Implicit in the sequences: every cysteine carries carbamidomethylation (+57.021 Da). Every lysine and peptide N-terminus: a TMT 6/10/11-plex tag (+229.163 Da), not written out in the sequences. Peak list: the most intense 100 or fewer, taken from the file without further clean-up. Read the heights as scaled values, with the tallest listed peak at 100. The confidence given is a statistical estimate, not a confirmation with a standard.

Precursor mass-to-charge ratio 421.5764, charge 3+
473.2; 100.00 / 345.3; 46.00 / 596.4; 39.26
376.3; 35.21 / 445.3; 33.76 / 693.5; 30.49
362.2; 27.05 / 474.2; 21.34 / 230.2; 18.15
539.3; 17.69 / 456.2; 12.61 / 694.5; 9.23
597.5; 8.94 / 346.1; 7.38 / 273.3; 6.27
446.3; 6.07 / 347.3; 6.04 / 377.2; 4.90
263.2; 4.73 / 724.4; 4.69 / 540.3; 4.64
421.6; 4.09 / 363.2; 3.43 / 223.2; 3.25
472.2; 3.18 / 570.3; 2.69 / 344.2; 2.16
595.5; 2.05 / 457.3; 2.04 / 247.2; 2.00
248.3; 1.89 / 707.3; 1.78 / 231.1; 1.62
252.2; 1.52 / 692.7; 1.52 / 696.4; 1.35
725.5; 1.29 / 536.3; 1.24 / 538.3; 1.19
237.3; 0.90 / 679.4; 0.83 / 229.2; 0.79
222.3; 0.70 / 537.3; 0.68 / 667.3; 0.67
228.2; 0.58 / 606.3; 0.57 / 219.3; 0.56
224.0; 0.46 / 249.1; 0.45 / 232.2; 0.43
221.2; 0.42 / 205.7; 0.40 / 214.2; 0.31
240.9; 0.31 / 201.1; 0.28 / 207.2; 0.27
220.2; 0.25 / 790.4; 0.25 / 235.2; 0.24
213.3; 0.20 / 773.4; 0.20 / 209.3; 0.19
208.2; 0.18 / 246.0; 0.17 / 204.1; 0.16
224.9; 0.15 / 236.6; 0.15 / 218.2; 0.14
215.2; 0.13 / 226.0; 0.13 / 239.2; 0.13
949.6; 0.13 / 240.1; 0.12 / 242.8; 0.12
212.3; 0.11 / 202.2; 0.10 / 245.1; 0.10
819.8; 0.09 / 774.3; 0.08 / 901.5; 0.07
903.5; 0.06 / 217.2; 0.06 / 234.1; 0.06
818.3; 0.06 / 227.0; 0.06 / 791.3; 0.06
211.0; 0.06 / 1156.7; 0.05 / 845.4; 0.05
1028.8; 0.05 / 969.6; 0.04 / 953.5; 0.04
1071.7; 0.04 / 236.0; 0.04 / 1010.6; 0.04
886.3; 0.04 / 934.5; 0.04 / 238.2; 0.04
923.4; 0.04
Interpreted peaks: 345.3 [b1] | 376.3 [y1] | 377.2 [y1 iso1] | 445.3 [a2] | 456.2 [b2-17] | 457.3 [b2-17 iso1] | 473.2 [b2] | 474.2 [b2 iso1] | 539.3 [y2] | 540.3 [y2 iso1] | 570.3 [b3] | 596.4 [y3] | 597.5 [y3 iso1] | 693.5 [y4] | 694.5 [y4 iso1] | 724.4 [b5] | 725.5 [b5 iso1]
Top hit: DQPPGYK
Confidence in the match: confident, 99%
Mods: only the fixed ones | Calculated mass: 1261.7072 Da | Matched intensity: 75% | Bond coverage: 6 of 6 | From protein: Sucrase-isomaltase, intestinal (Sis, F8VQM5) | Precursor neutral mass: 1261.707 Da

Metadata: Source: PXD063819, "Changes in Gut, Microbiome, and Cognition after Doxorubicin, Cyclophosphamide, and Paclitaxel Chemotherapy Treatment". Species sampled: Mus musculus. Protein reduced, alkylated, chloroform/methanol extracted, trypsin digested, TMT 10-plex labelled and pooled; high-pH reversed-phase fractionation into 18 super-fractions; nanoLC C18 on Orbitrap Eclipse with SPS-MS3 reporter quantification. Peptides were generated by digestion with trypsin. The mass spectrometer used for acquisition was Orbitrap Eclipse. Fragment tolerance: 0.5 m/z.